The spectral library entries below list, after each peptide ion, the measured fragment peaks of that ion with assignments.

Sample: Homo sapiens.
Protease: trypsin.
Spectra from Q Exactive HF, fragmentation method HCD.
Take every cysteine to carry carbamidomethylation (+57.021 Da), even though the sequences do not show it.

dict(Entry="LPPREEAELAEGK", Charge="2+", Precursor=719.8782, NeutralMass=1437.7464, peaks={101.07: 204, 102.06: (191, "imm(E)"), 110.07: 482, 112.09: (89, "imm(R-NH3)"), 120.08: 167, 129.10: (798, "y1-H2O"), 130.09: (155, "y1-NH3"), 136.08: 233, 141.10: 107, 147.11: (447, "y1"), 159.08: 116, 175.12: 496, 183.15: (191, "a2"), 186.12: (169, "y2-H2O"), 187.07: 166, 201.12: 152, 204.13: (806, "y2"), 211.14: (95, "b2"), 215.14: 93, 216.10: 107, 231.10: 86, 234.15: 94, 260.20: 99, 272.17: 225, 288.20: 999, 307.14: 105, 315.17: (238, "y3-H2O"), 316.12: 99, 333.18: (198, "y3"), 404.21: (187, "y4"), 461.74: (121, "b8++"), 497.25: 86, 502.30: 302, 517.30: (98, "y5"), 518.28: (90, "b9++"), 561.79: 92, 652.38: 113, 654.83: (171, "y12-NH3++"), 656.41: 108, 663.34: (415, "y12++"), 701.35: 192, 702.34: 523, 710.34: 163, 710.88: (335, "precursor-H2O++"), 750.36: 141, 840.46: 103, 881.44: 116, 922.47: (444, "b8"), 927.50: 156, 998.53: 169, 1000.54: 86, 1008.50: 123, 1025.47: 187, 1035.55: (280, "b9"), 1078.60: 125, 1096.52: 105, 1106.59: (432, "b10"), 1122.58: 117, 1207.64: (120, "a11"), 1228.61: (203, "y11"), 1229.64: 102, 1235.63: (592, "b11"), 1292.66: (201, "b12"), 1310.66: 103})
Reliability: almost certain

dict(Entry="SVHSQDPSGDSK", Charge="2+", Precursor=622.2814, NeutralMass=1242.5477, peaks={110.07: (757, "imm(H)"), 129.10: (358, "y1-H2O"), 130.09: (73, "y1-NH3"), 147.11: (208, "y1"), 159.11: (236, "a2"), 175.12: 73, 187.11: (44, "b2"), 216.13: (73, "y2-H2O"), 225.10: (146, "int. HS"), 234.15: (611, "y2"), 244.17: 110, 272.17: 50, 306.16: (259, "b3-H2O"), 324.17: (434, "b3"), 342.91: 47, 357.14: (108, "int. DPSG"), 360.92: 375, 378.93: 226, 406.19: (77, "y4"), 411.20: (126, "b4"), 450.17: 63, 454.90: 116, 466.27: 191, 468.18: (312, "int. HSQD"), 472.91: 105, 518.30: 78, 520.23: (335, "y10-H2O++"), 525.84: 52, 527.84: 46, 529.23: (900, "y10++"), 558.33: 176, 562.33: 87, 563.76: 92, 564.25: 50, 569.28: 56, 572.27: (73, "y6-H2O"), 572.76: 63, 573.83: 139, 578.33: 109, 590.28: (999, "y6"), 594.30: 73, 599.82: 68, 600.31: 69, 604.36: 251, 605.33: 46, 612.75: 45, 613.27: (196, "precursor-H2O++"), 614.30: 60, 636.27: (73, "b6-H2O"), 637.26: (44, "b6-NH3"), 654.28: (380, "b6"), 682.34: 69, 687.26: 58, 705.31: (138, "y7"), 707.39: 71, 776.41: 54, 806.30: 49, 816.34: (77, "y8-NH3"), 824.32: 134, 833.36: (79, "y8"), 920.40: (626, "y9"), 1010.42: (164, "b10"), 1011.44: 121, 1057.46: (157, "y10")})
Reliability: almost certain

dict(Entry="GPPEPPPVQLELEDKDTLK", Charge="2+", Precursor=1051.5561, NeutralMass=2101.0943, peaks={147.11: (59, "y1"), 155.08: (164, "b2"), 175.12: 65, 185.16: 40, 190.05: 43, 195.11: (41, "int. PP"), 213.16: 37, 227.10: (64, "int. PE"), 252.13: (109, "b3"), 260.20: (45, "y2"), 272.17: 34, 284.13: 33, 324.16: (72, "int. PPE"), 353.18: (72, "a4"), 361.25: (32, "y3"), 370.13: 38, 381.18: (135, "b4"), 410.24: 65, 430.23: 107, 478.23: (47, "b5"), 604.37: (57, "y5"), 640.37: 46, 764.42: (47, "y13++"), 812.94: (164, "y14++"), 851.49: 99, 852.48: (85, "y15-H2O++"), 852.97: (63, "y15-NH3++"), 861.47: (758, "y15++"), 926.09: 63, 926.40: 45, 946.45: 39, 947.40: 46, 948.47: 43, 961.51: (37, "y8"), 962.50: 32, 987.50: 38, 994.52: 38, 1003.51: 76, 1012.51: 999, 1019.51: 33, 1020.06: 48, 1020.57: 141, 1023.55: 73, 1033.48: 113, 1034.50: 89, 1042.52: 34, 1043.06: (68, "precursor-NH3++"), 1043.54: 66, 1090.56: (34, "y9"), 1118.57: 60, 1186.54: 54, 1203.64: (49, "y10"), 1292.72: 60, 1331.72: (41, "y11"), 1332.70: 39, 1361.71: 35, 1527.83: (86, "y13"), 1624.89: (172, "y14"), 1701.97: 62, 1704.95: 35, 1721.94: (358, "y15"), 1851.99: 43, 1948.05: (100, "y17"), 1950.07: 44})
Reliability: almost certain

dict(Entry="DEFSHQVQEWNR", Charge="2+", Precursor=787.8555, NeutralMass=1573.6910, peaks={110.07: (497, "imm(H)"), 120.08: (298, "imm(F)"), 129.10: 203, 136.08: 68, 147.11: 77, 159.09: (92, "imm(W)"), 175.12: (245, "y1"), 217.08: (143, "a2"), 225.10: (156, "int. SH"), 228.13: (65, "int. QV"), 244.17: 57, 245.08: (414, "b2"), 266.13: (109, "int. HQ"), 272.14: (66, "y2-NH3"), 272.17: 59, 289.16: (117, "y2"), 301.19: 155, 303.40: 77, 321.16: 107, 353.16: (65, "int. SHQ"), 392.15: (117, "b3"), 475.24: (291, "y3"), 531.25: 95, 548.77: (511, "y8++"), 570.23: 81, 583.77: (86, "y9-NH3++"), 585.30: 74, 588.24: (230, "a5"), 592.28: (256, "y9++"), 598.22: (149, "b5-H2O"), 604.28: (227, "y4"), 616.23: (183, "b5"), 633.26: 132, 647.29: 92, 657.81: 57, 665.82: (197, "y10++"), 666.32: (213, "y10++ 13C"), 715.32: (82, "y5-NH3"), 716.31: 64, 721.33: (83, "y11-H2O++"), 730.34: (123, "y11++"), 732.34: (568, "y5"), 744.29: (369, "b6"), 746.36: 64, 752.37: 112, 752.71: 61, 763.84: 53, 770.83: 103, 775.36: 64, 778.85: (132, "precursor-H2O++"), 779.34: (393, "precursor-NH3++"), 795.44: 175, 796.43: 72, 831.41: (768, "y6"), 843.37: (186, "b7"), 941.46: (87, "y7-H2O"), 942.45: (197, "y7-NH3"), 959.47: (999, "y7"), 971.42: (90, "b8"), 1074.49: 70, 1096.53: (367, "y8"), 1100.47: (107, "b9"), 1183.56: (312, "y9"), 1330.63: (69, "y10")})
Reliability: almost certain

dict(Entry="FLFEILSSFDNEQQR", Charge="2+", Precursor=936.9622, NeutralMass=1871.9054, peaks={129.10: 171, 136.08: 169, 147.11: 143, 175.12: (265, "y1"), 183.15: 232, 211.14: 183, 212.10: 139, 215.14: 110, 233.17: (355, "a2"), 249.12: 105, 261.16: (464, "b2"), 277.12: 400, 283.11: 203, 294.18: 180, 298.18: 109, 311.11: 246, 312.19: 103, 346.18: 198, 390.20: (323, "int. LFE"), 408.23: (126, "b3"), 410.17: 365, 503.29: (122, "int. LFEI"), 509.28: (113, "a4"), 537.27: (309, "b4"), 546.26: 260, 622.36: 114, 659.35: 219, 664.35: 116, 671.31: 111, 674.32: (275, "y5"), 772.43: 122, 779.37: 116, 789.35: (191, "y6"), 811.45: 121, 819.44: 128, 820.46: 177, 878.43: 203, 886.48: 539, 916.48: 365, 932.49: 156, 984.54: 149, 991.52: 111, 999.56: 488, 1023.44: (435, "y8"), 1045.56: 113, 1110.48: (999, "y9"), 1112.66: 221, 1113.64: 110, 1201.69: 279, 1207.61: 128, 1208.63: 113, 1209.63: 207, 1223.57: (836, "y10"), 1226.69: 330, 1316.68: 138, 1321.69: 136, 1323.72: 113, 1327.74: 363, 1336.65: (288, "y11"), 1428.79: 440, 1463.74: 179, 1465.67: (202, "y12"), 1466.71: 125, 1612.77: (151, "y13")})
Reliability: almost certain